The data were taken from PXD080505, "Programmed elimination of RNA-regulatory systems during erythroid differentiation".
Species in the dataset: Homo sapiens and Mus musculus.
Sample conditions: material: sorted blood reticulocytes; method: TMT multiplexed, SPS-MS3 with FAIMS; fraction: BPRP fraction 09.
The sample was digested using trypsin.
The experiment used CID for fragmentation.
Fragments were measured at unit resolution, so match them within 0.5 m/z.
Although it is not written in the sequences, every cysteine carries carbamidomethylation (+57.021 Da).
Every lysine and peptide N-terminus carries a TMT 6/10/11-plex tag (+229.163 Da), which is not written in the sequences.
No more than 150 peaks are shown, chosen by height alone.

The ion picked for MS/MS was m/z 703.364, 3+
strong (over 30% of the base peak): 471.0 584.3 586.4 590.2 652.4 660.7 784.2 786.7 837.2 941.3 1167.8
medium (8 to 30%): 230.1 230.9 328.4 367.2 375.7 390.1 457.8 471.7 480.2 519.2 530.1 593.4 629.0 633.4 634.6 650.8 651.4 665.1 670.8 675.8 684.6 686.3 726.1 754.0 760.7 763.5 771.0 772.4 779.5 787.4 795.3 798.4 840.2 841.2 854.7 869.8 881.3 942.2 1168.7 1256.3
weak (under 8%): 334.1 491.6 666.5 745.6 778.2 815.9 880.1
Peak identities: y4 (519.2) | y5 +A (590.2) | y7 +YS (840.2) | y8 +T (941.3) | y8^2 (471.0) | b1 +H (367.2) | b2 +L (480.2) | b3 +I (593.4) | b5 +GQ (778.2) | b9^2 (634.6) | b12^2 +YSA (795.3) | y10^2 or b8^2 (584.3) | y7 isotope (841.2) | y8 isotope (942.2)
Leading candidate: HLIGQYPETYSACIAR, probability 99%
Chemical formula: C91[13C]4H147N24[15N]O27S
Monoisotopic mass: 2107.0723 Da
Share of listed intensity explained: 34%
Backbone bonds with an ion: 8 of 15
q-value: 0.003
Protein: Acylamino-acid-releasing enzyme (Apeh, Q8R146)
Location: 595-610
Observed mass: 2107.070 Da
Cleavage: one end was not made by the enzyme
Order taken from the database: G4-Q5, Y6-E8, Y10-S11, C13-R16